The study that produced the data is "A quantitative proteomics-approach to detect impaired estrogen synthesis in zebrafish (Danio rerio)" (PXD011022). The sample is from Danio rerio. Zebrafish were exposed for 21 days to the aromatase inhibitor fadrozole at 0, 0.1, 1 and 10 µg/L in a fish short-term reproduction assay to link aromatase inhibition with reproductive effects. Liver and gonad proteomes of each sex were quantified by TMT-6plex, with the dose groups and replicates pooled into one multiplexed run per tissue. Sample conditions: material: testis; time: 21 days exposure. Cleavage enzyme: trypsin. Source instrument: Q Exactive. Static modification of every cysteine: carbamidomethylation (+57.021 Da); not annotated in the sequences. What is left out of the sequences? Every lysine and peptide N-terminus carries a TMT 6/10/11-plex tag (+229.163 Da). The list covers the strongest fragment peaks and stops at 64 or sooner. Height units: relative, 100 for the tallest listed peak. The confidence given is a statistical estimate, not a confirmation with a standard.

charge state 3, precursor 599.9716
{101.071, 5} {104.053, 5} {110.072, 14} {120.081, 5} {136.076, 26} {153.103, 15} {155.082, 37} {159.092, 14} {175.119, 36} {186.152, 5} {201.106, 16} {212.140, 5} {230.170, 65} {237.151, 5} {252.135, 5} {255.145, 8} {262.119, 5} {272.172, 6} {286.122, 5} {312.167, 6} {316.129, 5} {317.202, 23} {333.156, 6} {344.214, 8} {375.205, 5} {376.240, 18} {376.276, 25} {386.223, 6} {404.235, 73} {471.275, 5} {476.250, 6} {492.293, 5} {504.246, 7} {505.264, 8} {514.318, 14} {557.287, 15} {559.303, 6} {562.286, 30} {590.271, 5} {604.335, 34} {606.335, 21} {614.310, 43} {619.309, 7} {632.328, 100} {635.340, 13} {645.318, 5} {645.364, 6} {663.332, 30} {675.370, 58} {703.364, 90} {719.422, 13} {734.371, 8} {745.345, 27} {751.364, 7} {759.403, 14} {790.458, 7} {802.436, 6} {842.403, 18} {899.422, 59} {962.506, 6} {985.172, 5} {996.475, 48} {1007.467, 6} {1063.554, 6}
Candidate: SSPMAVPGPMGPMGPR (confidence 99%)
Modifications: only the fixed ones | Chemical formula: C74[13C]4H129N20[15N]O21S3 | Theoretical neutral mass: 1796.8939 Da | Precursor mass error: -0.5 ppm | Intensity explained: 66% | Bond coverage: 12 of 15 | Protein's organism: Danio rerio | Precursor neutral mass: 1796.893 Da
Peak labels: 175.119 = y1, 272.172 = y2, 557.287 = y5, 614.310 = y6, 745.345 = y7, 842.403 = y8, 899.422 = y9, 996.475 = y10, 317.202 = b1, 404.235 = b2, 632.328 = b4, 703.364 = b5, 802.436 = b6, 255.145 = y2-NH3, 312.167 = y3-NH3, 386.223 = b2-H2O, 376.240 = a2, 604.335 = a4, 675.370 = a5, 155.082 = internal PG, 252.135 = internal PGP, 286.122 = internal GPM, 104.053 = immonium M, 230.170 = intact tag